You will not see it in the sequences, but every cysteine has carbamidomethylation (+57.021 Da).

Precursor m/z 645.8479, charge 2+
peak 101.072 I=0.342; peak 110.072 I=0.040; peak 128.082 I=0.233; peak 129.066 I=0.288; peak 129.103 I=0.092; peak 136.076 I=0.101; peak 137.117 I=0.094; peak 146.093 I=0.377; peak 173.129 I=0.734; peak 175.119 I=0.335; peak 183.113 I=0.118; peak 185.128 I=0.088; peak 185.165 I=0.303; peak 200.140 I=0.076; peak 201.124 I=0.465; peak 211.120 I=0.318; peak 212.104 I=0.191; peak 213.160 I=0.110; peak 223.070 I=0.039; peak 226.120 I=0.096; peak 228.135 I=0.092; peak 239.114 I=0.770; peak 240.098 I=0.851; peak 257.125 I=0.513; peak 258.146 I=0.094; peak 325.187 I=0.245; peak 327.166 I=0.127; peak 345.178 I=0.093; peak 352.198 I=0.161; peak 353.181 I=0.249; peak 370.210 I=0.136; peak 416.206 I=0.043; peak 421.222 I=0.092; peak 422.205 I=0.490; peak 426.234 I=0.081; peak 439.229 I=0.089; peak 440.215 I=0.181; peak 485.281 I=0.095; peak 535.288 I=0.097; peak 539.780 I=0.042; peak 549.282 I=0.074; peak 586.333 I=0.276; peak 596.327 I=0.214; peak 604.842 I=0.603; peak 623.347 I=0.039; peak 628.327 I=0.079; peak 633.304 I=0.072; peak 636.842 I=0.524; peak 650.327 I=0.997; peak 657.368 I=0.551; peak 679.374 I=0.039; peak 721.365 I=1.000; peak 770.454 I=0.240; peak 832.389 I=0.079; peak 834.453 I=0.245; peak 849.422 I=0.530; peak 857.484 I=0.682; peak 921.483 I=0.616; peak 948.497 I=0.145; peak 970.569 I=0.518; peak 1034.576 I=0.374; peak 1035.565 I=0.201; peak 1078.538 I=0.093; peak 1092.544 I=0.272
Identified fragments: 175.119 y1 +R, 421.222 y3 +M[Oxidation]V, 549.282 y4 +Q, 650.327 y5 +T, 721.365 y6 +A, 834.453 y7 +L, 921.483 y8 +S, 1034.576 y9 +I, 257.125 b2 +QQ, 370.210 b3 +I, 485.281 y4-CH4SO, 586.333 y5-CH4SO, 633.304 y5-NH3, 657.368 y6-CH4SO, 770.454 y7-CH4SO, 857.484 y8-CH4SO, 970.569 y9-CH4SO, 239.114 b2-H2O, 240.098 b2-NH3, 352.198 b3-H2O, 353.181 b3-NH3, 439.229 b4-H2O, 440.215 b4-NH3, 623.347 b6-H2O, 101.072 a1, 636.842 precursor-H2O(2+), 173.129 internal-IS-CO, 183.113 internal-IS-H2O, 185.128 internal-LA, 201.124 internal-IS
Peptide call: QQISLATQM[Oxidation]VR - near certain, 99%
Mods: oxidation on M9 | Calculated monoisotopic mass: 1289.6762 Da | Matched intensity: 66% | Protein match: T-complex protein 1 subunit epsilon (CCT5, P48643) | Position in protein: 515-525 | Residues whose order the peaks leave open: M9-V10

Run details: Recorded for this sample: organism: Homo sapiens; hepatitis C virus; strain: Huh7.5; material: cell lysate streptavidin pull-down; extract: biotinylated proteins, streptavidin enrichment, in-gel trypsin digest. The protease here was trypsin. The fragmentation method was HCD, and the measurements were made on Q Exactive.